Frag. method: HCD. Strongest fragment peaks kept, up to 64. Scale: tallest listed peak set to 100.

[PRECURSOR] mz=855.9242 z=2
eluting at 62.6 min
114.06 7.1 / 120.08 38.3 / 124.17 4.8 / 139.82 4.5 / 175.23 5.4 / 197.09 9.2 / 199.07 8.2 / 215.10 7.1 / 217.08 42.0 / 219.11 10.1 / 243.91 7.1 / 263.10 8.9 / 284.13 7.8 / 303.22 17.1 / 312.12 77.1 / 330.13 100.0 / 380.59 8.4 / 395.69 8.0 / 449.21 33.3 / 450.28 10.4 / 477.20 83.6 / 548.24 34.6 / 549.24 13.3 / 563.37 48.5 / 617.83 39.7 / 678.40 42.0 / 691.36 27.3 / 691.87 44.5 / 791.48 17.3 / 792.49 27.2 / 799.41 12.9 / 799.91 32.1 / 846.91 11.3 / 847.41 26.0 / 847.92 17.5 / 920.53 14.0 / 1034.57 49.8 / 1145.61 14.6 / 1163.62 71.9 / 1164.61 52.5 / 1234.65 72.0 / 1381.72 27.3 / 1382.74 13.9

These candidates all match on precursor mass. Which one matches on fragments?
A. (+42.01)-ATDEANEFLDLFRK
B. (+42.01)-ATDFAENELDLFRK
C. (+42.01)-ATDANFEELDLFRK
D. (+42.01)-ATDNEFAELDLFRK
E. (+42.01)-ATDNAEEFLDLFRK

B.

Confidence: 0.99
Identified fragments: y2 +RK = 303.22, y3 +F = 450.28, y4 +L = 563.37, y5 +D = 678.40, y6 +L = 791.48, y7 +E = 920.53, y8 +N = 1034.57, y9 +E = 1163.62, y10 +A = 1234.65, y10++ = 617.83, y11 +F = 1381.72, y11++ = 691.36, y13++ +TD = 799.41, b1 +(+42.01)-A = 114.06, b2 +T = 215.10, b3 +D = 330.13, b4 +F = 477.20, b5 +A = 548.24, y9-H2O = 1145.61, b2-H2O = 197.09, b3-H2O = 312.12, a4 = 449.21, p-H2O++ = 846.91, p-NH3++ = 847.41, internal TD-H2O = 199.07, internal TD = 217.08, internal FA = 219.11, internal DF = 263.10, imm(F) = 120.08